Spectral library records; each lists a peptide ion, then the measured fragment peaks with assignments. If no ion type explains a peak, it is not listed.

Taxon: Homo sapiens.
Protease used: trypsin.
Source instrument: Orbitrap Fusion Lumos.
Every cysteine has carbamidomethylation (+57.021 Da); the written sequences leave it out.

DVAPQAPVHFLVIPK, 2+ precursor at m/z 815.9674
[244.165, 100] (y2)
[187.107, 45] (a2)
[297.155, 38] (int APQ)
[215.102, 37] (b2)
[226.118, 32] (int PQ)
[1049.647, 27] (y9)
[693.406, 26] (int PVHFLV)
[673.903, 26] (y12^2 M+1)
[673.402, 21] (y12^2)
[1345.795, 19] (y12)
[1274.685, 19] (b12)
[1387.764, 18] (b13)
[1120.691, 13] (y10)
[226.155, 11] (y2-H2O)
[147.112, 11] (y1)
[1175.620, 11] (b11)
[286.140, 8] (b3)
[357.248, 7] (y3)
[708.927, 6] (y13^2)
[497.285, 6] (int VHFL)
Confidence in the match: 99%

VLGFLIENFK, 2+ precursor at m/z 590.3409
[967.515, 100] (y8)
[185.164, 100] (a2)
[763.427, 45] (y6)
[294.181, 32] (y2)
[129.102, 31] (y1-H2O)
[213.160, 31] (b2)
[120.080, 30] (F immonium)
[650.355, 29] (y5)
[147.112, 27] (y1)
[318.182, 24] (int LGF)
[130.085, 24] (y1-NH3)
[537.268, 19] (y4)
[910.496, 19] (y7)
[270.182, 16] (b3)
Confidence in the match: 99%